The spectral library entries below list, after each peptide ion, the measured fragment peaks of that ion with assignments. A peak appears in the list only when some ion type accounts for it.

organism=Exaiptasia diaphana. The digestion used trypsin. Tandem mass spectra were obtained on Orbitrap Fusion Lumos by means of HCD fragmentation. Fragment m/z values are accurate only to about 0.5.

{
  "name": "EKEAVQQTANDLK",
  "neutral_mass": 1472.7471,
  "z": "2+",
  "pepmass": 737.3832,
  "peak_list": [[129.07,853,"y1-18"],[147.05,262,"y1"],[240.08,615,"b2-18"],[258.13,271,"b2"],[260.08,397,"y2"],[357.10,187,"y3-18"],[369.11,268,"b3-18"],[387.10,275,"b3"],[440.16,236,"b4-18"],[489.13,190,"y4"],[539.20,303,"b5-18"],[557.28,186,"b5"],[608.93,188,"y11^2"],[661.37,389,"y6"],[662.33,181,"y6 iso1"],[673.05,336,"y12^2"],[685.46,268,"b6"],[728.52,999,"p-18^2"],[789.28,241,"y7"],[917.31,647,"y8"],[918.35,222,"y8 iso1"],[1016.51,370,"y9"],[1017.40,205,"y9 iso1"],[1087.45,450,"y10"],[1088.44,259,"y10 iso1"],[1197.46,180,"b11-17"],[1214.45,150,"b11"],[1216.48,388,"y11"]]
}
Posterior probability: 0.99

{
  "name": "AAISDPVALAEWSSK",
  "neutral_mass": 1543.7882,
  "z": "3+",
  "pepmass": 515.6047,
  "peak_list": [[115.03,188,"a2"],[143.09,332,"b2"],[147.09,201,"y1"],[159.00,247,"imm(W)"],[234.09,168,"y2"],[256.09,180,"b3"],[321.11,257,"y3"],[343.10,118,"b4"],[440.09,215,"b5-18"],[458.13,302,"b5"],[459.08,123,"b5 iso1"],[507.25,495,"y4"],[508.33,136,"y4 iso1"],[544.34,170,"y10^2"],[555.21,297,"b6"],[556.27,121,"b6 iso1"],[636.19,518,"y5"],[637.17,193,"y5 iso1"],[654.26,263,"b7"],[707.24,999,"y6"],[708.22,468,"y6 iso1"],[725.30,278,"b8"],[726.33,146,"b8 iso1"],[820.31,467,"y7"],[821.32,219,"y7 iso1"],[891.33,845,"y8"],[892.31,401,"y8 iso1"],[1087.45,135,"y10"]]
}
Posterior probability: 0.99